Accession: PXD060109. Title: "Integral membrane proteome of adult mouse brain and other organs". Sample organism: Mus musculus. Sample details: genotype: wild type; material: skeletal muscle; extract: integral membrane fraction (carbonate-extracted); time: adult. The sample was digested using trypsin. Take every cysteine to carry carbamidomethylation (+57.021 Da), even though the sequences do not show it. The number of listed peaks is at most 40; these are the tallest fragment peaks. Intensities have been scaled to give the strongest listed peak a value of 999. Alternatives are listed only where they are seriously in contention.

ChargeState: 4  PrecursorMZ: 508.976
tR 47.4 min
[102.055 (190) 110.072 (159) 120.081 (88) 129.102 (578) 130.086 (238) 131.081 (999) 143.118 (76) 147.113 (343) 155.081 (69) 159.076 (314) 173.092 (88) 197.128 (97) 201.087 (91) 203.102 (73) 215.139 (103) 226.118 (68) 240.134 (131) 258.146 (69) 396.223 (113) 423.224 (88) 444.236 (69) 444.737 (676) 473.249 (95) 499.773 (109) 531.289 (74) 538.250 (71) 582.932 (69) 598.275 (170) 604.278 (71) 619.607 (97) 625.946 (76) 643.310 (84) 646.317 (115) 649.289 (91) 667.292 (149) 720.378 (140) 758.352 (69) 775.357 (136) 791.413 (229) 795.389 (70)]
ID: SAETEKEM[+15.9949]ANMKEDFEK
Probability: 65%
Also possible: SAETEKEMANM[+15.9949]KEDFEK (confidence 35%)
Positional isomers that this scan does not fully resolve.
Neutral mass: 2031.875 Da
Assigned peaks for the leading candidate: 131.081 a2; 129.102 y1-H2O; 147.113 y1; 159.076 b2; 130.086 y1-NH3; 102.055 imm(E); 667.292 y5; 649.289 y16(3+); 201.087 AE internal; 173.092 AE-CO internal; 120.081 imm(F); 423.224 y3; 538.250 y4; 795.389 y6; 258.146 y2-H2O; 758.352 y12(2+)